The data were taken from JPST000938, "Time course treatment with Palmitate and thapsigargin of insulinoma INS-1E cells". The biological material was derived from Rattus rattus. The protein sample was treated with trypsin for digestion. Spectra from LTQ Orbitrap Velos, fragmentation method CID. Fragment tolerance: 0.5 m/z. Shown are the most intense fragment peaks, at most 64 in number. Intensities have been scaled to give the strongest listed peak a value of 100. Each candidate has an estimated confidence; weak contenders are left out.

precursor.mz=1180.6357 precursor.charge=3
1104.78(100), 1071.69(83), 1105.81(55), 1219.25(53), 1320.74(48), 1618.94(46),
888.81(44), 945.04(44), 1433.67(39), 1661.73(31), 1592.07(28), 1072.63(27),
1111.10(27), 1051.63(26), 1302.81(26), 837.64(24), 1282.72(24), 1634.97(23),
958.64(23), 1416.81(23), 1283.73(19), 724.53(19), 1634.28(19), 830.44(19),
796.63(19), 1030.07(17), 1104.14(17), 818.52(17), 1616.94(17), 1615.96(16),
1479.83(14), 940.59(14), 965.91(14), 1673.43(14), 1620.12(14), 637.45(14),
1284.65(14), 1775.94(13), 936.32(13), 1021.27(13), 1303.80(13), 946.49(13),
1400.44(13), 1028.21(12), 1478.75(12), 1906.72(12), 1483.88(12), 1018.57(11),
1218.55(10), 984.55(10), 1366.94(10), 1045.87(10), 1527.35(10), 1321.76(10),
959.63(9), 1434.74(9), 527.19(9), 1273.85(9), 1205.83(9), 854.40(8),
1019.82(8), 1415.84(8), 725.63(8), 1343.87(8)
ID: (+304.21)-FM(+15.99)C(+57.02)AQLPNPVLDSISIIDTPGILSGEK(+304.21)
Reliability: firm, 99%
Mods: an iTRAQ 8-plex tag on the N-terminus, oxidation on M2, carbamidomethylation on C3 and an iTRAQ 8-plex tag on K27; Monoisotopic mass: 3538.8877 Da; Bonds covered: 13 of 26; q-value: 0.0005; Neutral mass: 3538.885 Da; Residues the ladder does not order: F1-A4, P7-N8, P9-V10, D12-I16, P20-I22, G25-K27
Fragment assignments:
1104.78	y8
1071.69	b6
1105.81	y8 isotope
1320.74	y10
888.81	b13-H2O++
945.04	b14-H2O++
1433.67	y11
1592.07	b11
1072.63	b6 isotope
1302.81	y10-H2O
837.64	y5
1282.72	b8
958.64	b5
1416.81	y11-NH3
1283.73	b8 isotope
724.53	y4
830.44	b4
940.59	b5-H2O
637.45	y3
1303.80	y10-H2O isotope
1478.75	b10
1321.76	y10 isotope
959.63	b5 isotope
1434.74	y11 isotope
1205.83	y9
1415.84	y11-H2O
725.63	y4 isotope